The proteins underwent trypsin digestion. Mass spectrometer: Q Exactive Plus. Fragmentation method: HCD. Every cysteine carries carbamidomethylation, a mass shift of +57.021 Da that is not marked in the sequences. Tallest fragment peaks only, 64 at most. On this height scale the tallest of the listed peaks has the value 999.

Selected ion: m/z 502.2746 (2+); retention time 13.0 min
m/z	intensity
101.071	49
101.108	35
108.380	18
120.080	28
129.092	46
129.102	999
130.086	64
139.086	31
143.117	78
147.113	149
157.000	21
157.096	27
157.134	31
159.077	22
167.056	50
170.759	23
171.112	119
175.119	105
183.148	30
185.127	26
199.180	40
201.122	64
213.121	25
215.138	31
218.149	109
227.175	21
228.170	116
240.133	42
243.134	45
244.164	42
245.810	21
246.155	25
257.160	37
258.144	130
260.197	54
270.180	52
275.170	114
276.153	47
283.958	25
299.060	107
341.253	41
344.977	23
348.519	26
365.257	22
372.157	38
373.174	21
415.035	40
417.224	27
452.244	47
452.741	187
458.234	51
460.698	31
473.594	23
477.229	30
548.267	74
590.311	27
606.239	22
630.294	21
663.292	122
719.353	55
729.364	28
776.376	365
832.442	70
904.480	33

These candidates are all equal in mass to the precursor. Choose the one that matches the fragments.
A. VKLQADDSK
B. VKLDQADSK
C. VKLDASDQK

C
Matched b and y ions by option: 7 for A, 8 for B and 10 for C.

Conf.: 99%
Labelled peaks: 101.071 is imm Q | 101.108 is imm K | 129.102 is y1-H2O | 130.086 is y1-NH3 | 147.113 is y1 | 228.170 is b2 | 257.160 is y2-H2O | 258.144 is y2-NH3 | 275.170 is y2 | 341.253 is b3 | 373.174 is y3-NH3 | 452.741 is y8(2+) | 477.229 is y4 | 548.267 is y5 | 663.292 is y6 | 776.376 is y7 | 904.480 is y8